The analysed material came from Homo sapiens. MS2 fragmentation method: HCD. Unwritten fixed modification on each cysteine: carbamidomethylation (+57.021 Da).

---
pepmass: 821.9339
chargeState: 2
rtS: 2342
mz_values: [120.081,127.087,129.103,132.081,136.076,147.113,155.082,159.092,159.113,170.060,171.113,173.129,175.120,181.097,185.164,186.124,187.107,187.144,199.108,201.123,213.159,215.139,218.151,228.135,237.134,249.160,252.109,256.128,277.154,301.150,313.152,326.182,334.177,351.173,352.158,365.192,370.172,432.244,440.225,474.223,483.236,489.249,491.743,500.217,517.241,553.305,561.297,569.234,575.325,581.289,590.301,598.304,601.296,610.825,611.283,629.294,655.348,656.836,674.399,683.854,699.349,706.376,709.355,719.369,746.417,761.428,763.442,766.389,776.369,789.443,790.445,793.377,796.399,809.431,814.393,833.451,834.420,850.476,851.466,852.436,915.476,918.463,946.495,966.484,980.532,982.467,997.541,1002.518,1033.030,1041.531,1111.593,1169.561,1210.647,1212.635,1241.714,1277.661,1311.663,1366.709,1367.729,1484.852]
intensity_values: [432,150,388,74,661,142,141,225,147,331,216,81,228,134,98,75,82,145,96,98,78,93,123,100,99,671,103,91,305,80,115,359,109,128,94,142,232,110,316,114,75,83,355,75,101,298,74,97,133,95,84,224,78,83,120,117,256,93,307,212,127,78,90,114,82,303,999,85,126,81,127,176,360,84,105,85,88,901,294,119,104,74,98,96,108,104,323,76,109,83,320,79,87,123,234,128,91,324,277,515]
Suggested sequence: LYGPTNFSPIINHVA [99%]
Modified residues: none; Molecular formula: C77H115N19O21; Calculated monoisotopic mass: 1641.8515 Da; Mass error: +1.1 ppm; Share of listed intensity explained: 53%; From protein: Copine-3 (CPNE3, O75131); Residues: 391-405; Protein's organism: Homo sapiens; Stretches of unproven order: L1-Y2, P9-I10, H13-A15
Ions assigned:
763.442	y7
850.476	y8
249.160	a2
136.076	immonium Y
120.081	immonium F
326.182	y3
1366.709	y13
997.541	y9
1111.593	y10
440.225	y4
674.399	int. PIINHV
277.154	b2
553.305	y5
655.348	y12++
370.172	int. GPTN
598.304	y11-NH3++
171.113	y2-H2O
683.854	y13++
793.377	b7
127.087	int. GP-CO
365.192	int. INH
155.082	int. GP
181.097	int. PT-H2O
575.325	int. PIINH
776.369	b7-NH3
1212.635	y11
629.294	b6-NH3
313.152	int. PTN
719.369	b13-NH3++
334.177	b3
980.532	y9-NH3
252.109	int. NH
228.135	int. IN
237.134	int. HV
199.108	int. PT
256.128	int. GPT
833.451	y8-NH3
746.417	y7-NH3